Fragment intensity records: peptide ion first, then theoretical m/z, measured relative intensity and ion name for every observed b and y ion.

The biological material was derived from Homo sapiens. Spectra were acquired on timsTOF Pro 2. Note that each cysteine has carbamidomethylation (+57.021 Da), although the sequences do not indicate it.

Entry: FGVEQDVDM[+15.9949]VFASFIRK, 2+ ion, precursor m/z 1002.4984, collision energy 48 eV
m/z 1441.630 intensiteit 80 = b13
m/z 1328.703 intensiteit 53 = y11
m/z 1229.635 intensiteit 100 = y10
m/z 967.572 intensiteit 69 = y8
m/z 868.504 intensiteit 94 = y7
m/z 775.362 intensiteit 56 = b7
m/z 721.436 intensiteit 83 = y6
m/z 676.294 intensiteit 84 = b6
m/z 650.398 intensiteit 57 = y5
m/z 433.208 intensiteit 89 = b4

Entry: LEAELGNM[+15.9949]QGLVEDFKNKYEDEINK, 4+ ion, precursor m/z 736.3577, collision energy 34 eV
m/z 1250.605 intensiteit 85 = y21^2
m/z 1194.063 intensiteit 70 = y20^2
m/z 1172.562 intensiteit 51 = b11
m/z 1059.478 intensiteit 42 = b10
m/z 1038.510 intensiteit 52 = y8
m/z 1035.013 intensiteit 69 = y17^2
m/z 1002.456 intensiteit 72 = b9
m/z 970.984 intensiteit 60 = y16^2
m/z 895.935 intensiteit 5 = b16^2
m/z 885.931 intensiteit 47 = y14^2
m/z 836.397 intensiteit 66 = y13^2
m/z 771.875 intensiteit 68 = y12^2
m/z 747.352 intensiteit 52 = y6
m/z 727.362 intensiteit 25 = b7
m/z 714.362 intensiteit 58 = y11^2
m/z 618.309 intensiteit 87 = y5
m/z 613.319 intensiteit 33 = b6
m/z 556.298 intensiteit 73 = b5
m/z 503.282 intensiteit 75 = y4
m/z 443.214 intensiteit 54 = b4
m/z 314.171 intensiteit 78 = b3
m/z 243.134 intensiteit 100 = b2

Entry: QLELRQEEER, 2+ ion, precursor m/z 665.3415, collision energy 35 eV
m/z 1155.564 intensiteit 24 = b9
m/z 1026.521 intensiteit 33 = b8
m/z 897.479 intensiteit 30 = b7
m/z 846.406 intensiteit 25 = y6
m/z 690.305 intensiteit 21 = y5
m/z 640.378 intensiteit 34 = b5
m/z 484.277 intensiteit 26 = b4
m/z 433.204 intensiteit 60 = y3
m/z 304.162 intensiteit 100 = y2

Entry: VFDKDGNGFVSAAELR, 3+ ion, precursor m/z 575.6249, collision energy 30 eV
m/z 1063.553 intensiteit 29 = y10
m/z 980.447 intensiteit 27 = b9
m/z 949.510 intensiteit 41 = y9
m/z 892.489 intensiteit 47 = y8
m/z 833.379 intensiteit 42 = b8
m/z 776.357 intensiteit 47 = b7
m/z 745.420 intensiteit 68 = y7
m/z 739.865 intensiteit 47 = y14^2
m/z 682.352 intensiteit 53 = y13^2
m/z 646.352 intensiteit 100 = y6
m/z 619.296 intensiteit 32 = b12^2
m/z 605.293 intensiteit 23 = b5
m/z 559.320 intensiteit 46 = y5
m/z 488.283 intensiteit 62 = y4
m/z 417.246 intensiteit 67 = y3

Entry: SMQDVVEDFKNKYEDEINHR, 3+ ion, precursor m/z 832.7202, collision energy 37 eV
m/z 1317.618 intensiteit 18 = y10
m/z 1293.578 intensiteit 15 = b11
m/z 1179.535 intensiteit 35 = b10
m/z 1161.521 intensiteit 24 = b19^2
m/z 1139.540 intensiteit 49 = y18^2
m/z 1075.511 intensiteit 69 = y17^2
m/z 1075.480 intensiteit 35 = y8
m/z 1051.440 intensiteit 12 = b9
m/z 1017.998 intensiteit 29 = y16^2
m/z 979.428 intensiteit 20 = b16^2
m/z 968.463 intensiteit 100 = y15^2
m/z 918.929 intensiteit 25 = y14^2
m/z 914.907 intensiteit 26 = b15^2
m/z 912.417 intensiteit 27 = y7
m/z 904.372 intensiteit 22 = b8
m/z 857.393 intensiteit 29 = b14^2
m/z 854.408 intensiteit 47 = y13^2
m/z 796.894 intensiteit 16 = y12^2
m/z 792.872 intensiteit 23 = b13^2
m/z 789.345 intensiteit 11 = b7
m/z 783.374 intensiteit 33 = y6
m/z 723.360 intensiteit 16 = y11^2
m/z 711.340 intensiteit 40 = b12^2
m/z 668.347 intensiteit 37 = y5
m/z 660.302 intensiteit 31 = b6
m/z 659.313 intensiteit 53 = y10^2
m/z 602.291 intensiteit 29 = y9^2
m/z 561.234 intensiteit 39 = b5
m/z 539.305 intensiteit 15 = y4
m/z 538.244 intensiteit 23 = y8^2
m/z 462.165 intensiteit 58 = b4
m/z 426.221 intensiteit 25 = y3
m/z 347.138 intensiteit 31 = b3
m/z 312.178 intensiteit 28 = y2
m/z 219.080 intensiteit 31 = b2

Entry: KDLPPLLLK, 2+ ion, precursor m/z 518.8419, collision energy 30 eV
m/z 908.582 intensiteit 27 = y8
m/z 890.571 intensiteit 100 = b8
m/z 793.555 intensiteit 38 = y7
m/z 777.487 intensiteit 69 = b7
m/z 680.471 intensiteit 83 = y6
m/z 664.403 intensiteit 55 = b6
m/z 583.418 intensiteit 82 = y5
m/z 357.213 intensiteit 87 = b3

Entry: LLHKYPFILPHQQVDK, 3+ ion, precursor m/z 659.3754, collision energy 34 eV
m/z 1125.682 intensiteit 23 = b9
m/z 1012.598 intensiteit 36 = b8
m/z 899.514 intensiteit 28 = b7
m/z 857.993 intensiteit 38 = b14^2
m/z 851.437 intensiteit 41 = y7
m/z 806.946 intensiteit 31 = y13^2
m/z 754.384 intensiteit 37 = y6
m/z 742.898 intensiteit 21 = y12^2
m/z 661.367 intensiteit 26 = y11^2
m/z 655.393 intensiteit 24 = b5
m/z 617.325 intensiteit 19 = y5
m/z 563.345 intensiteit 41 = b9^2
m/z 506.803 intensiteit 46 = b8^2
m/z 489.267 intensiteit 14 = y4
m/z 482.764 intensiteit 49 = y8^2
m/z 426.222 intensiteit 66 = y7^2
m/z 377.696 intensiteit 100 = y6^2
m/z 364.234 intensiteit 25 = b3
m/z 328.200 intensiteit 36 = b5^2

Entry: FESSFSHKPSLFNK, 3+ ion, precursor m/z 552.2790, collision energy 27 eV
m/z 970.547 intensiteit 47 = y8
m/z 950.437 intensiteit 47 = b8
m/z 754.862 intensiteit 15 = b13^2
m/z 754.381 intensiteit 100 = y13^2
m/z 705.393 intensiteit 60 = y6
m/z 689.859 intensiteit 97 = y12^2
m/z 646.343 intensiteit 89 = y11^2
m/z 608.340 intensiteit 40 = y5
m/z 602.827 intensiteit 51 = y10^2
m/z 475.722 intensiteit 48 = b8^2
m/z 417.248 intensiteit 38 = y7^2
m/z 277.118 intensiteit 47 = b2

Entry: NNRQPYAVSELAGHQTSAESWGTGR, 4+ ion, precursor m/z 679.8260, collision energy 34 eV
m/z 1373.619 intensiteit 11 = y13
m/z 1343.670 intensiteit 8 = b12
m/z 1316.598 intensiteit 6 = y12
m/z 1272.633 intensiteit 21 = b11
m/z 1179.539 intensiteit 15 = y11
m/z 1159.549 intensiteit 25 = b10
m/z 1102.522 intensiteit 12 = y21^2
m/z 1071.004 intensiteit 24 = b20^2
m/z 1053.996 intensiteit 16 = y20^2
m/z 1051.480 intensiteit 10 = y10
m/z 1030.506 intensiteit 19 = b9
m/z 1027.488 intensiteit 22 = b19^2
m/z 972.464 intensiteit 32 = y19^2
m/z 962.967 intensiteit 24 = b18^2
m/z 950.433 intensiteit 9 = y9
m/z 943.474 intensiteit 53 = b8
m/z 936.945 intensiteit 19 = y18^2
m/z 927.448 intensiteit 21 = b17^2
m/z 887.411 intensiteit 50 = y17^2
m/z 883.932 intensiteit 24 = b16^2
m/z 863.401 intensiteit 18 = y8
m/z 844.406 intensiteit 100 = b7
m/z 843.895 intensiteit 10 = y16^2
m/z 833.408 intensiteit 19 = b15^2
m/z 792.363 intensiteit 20 = y7
m/z 779.374 intensiteit 47 = y15^2
m/z 773.369 intensiteit 25 = b6
m/z 769.379 intensiteit 28 = b14^2
m/z 722.832 intensiteit 88 = y14^2
m/z 687.313 intensiteit 29 = y13^2
m/z 663.321 intensiteit 67 = y6
m/z 658.803 intensiteit 23 = y12^2
m/z 636.820 intensiteit 36 = b11^2
m/z 610.306 intensiteit 15 = b5
m/z 580.278 intensiteit 27 = b10^2
m/z 576.289 intensiteit 58 = y5
m/z 515.757 intensiteit 21 = b9^2
m/z 513.253 intensiteit 40 = b4
m/z 472.241 intensiteit 29 = b8^2
m/z 422.707 intensiteit 28 = b7^2
m/z 390.210 intensiteit 65 = y4
m/z 387.188 intensiteit 32 = b6^2
m/z 385.194 intensiteit 22 = b3
m/z 333.188 intensiteit 33 = y3
m/z 332.164 intensiteit 14 = y6^2
m/z 305.656 intensiteit 39 = b5^2
m/z 257.130 intensiteit 27 = b4^2
m/z 229.093 intensiteit 26 = b2

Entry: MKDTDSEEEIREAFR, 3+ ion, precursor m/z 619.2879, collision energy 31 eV
m/z 1265.612 intensiteit 2 = y10
m/z 1065.404 intensiteit 9 = b9
m/z 936.362 intensiteit 3 = b8
m/z 862.908 intensiteit 13 = y14^2
m/z 841.372 intensiteit 6 = b14^2
m/z 807.319 intensiteit 4 = b7
m/z 798.860 intensiteit 100 = y13^2
m/z 791.452 intensiteit 5 = y6
m/z 767.838 intensiteit 6 = b13^2
m/z 741.347 intensiteit 22 = y12^2
m/z 732.320 intensiteit 7 = b12^2
m/z 690.823 intensiteit 14 = y11^2
m/z 678.368 intensiteit 11 = y5
m/z 678.276 intensiteit 7 = b6
m/z 667.798 intensiteit 6 = b11^2
m/z 633.310 intensiteit 9 = y10^2
m/z 591.244 intensiteit 10 = b5
m/z 589.794 intensiteit 9 = y9^2
m/z 533.206 intensiteit 7 = b9^2
m/z 525.272 intensiteit 15 = y8^2
m/z 522.267 intensiteit 9 = y4
m/z 476.217 intensiteit 11 = b4
m/z 460.751 intensiteit 6 = y7^2
m/z 396.230 intensiteit 11 = y6^2
m/z 393.224 intensiteit 8 = y3
m/z 375.170 intensiteit 7 = b3
m/z 260.143 intensiteit 9 = b2

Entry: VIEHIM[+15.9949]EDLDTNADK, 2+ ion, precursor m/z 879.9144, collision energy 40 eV
m/z 1612.716 intensiteit 7 = b14
m/z 1312.609 intensiteit 39 = b11
m/z 1280.568 intensiteit 69 = y11
m/z 1211.561 intensiteit 88 = b10
m/z 1167.483 intensiteit 100 = y10
m/z 1096.534 intensiteit 87 = b9
m/z 1020.448 intensiteit 18 = y9
m/z 983.450 intensiteit 64 = b8
m/z 891.405 intensiteit 38 = y8
m/z 776.378 intensiteit 76 = y7
m/z 739.381 intensiteit 51 = b6
m/z 663.294 intensiteit 64 = y6
m/z 592.345 intensiteit 33 = b5
m/z 548.267 intensiteit 79 = y5
m/z 479.261 intensiteit 58 = b4
m/z 447.220 intensiteit 72 = y4
m/z 262.140 intensiteit 50 = y2

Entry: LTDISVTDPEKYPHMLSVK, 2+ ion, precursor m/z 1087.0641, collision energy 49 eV
m/z 1443.730 intensiteit 70 = y12
m/z 1362.679 intensiteit 14 = b12
m/z 1328.703 intensiteit 66 = y11
m/z 1071.521 intensiteit 18 = b10
m/z 845.425 intensiteit 52 = b8
m/z 811.449 intensiteit 34 = y7
m/z 577.338 intensiteit 35 = y5
m/z 446.297 intensiteit 35 = y4
m/z 333.213 intensiteit 100 = y3